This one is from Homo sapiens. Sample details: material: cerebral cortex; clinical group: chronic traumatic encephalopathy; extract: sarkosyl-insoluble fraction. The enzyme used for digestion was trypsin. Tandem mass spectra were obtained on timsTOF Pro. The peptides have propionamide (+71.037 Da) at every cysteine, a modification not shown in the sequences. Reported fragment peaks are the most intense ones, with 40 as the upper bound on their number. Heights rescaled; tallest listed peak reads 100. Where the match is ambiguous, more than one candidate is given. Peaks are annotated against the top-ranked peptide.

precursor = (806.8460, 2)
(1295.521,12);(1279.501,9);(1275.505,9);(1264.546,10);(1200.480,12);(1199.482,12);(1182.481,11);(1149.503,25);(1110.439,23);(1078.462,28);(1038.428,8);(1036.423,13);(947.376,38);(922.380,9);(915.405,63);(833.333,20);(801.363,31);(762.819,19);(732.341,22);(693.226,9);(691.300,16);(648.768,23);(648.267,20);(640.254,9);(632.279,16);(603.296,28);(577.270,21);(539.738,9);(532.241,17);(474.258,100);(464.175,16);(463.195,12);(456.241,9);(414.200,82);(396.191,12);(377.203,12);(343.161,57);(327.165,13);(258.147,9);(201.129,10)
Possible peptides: no reliable match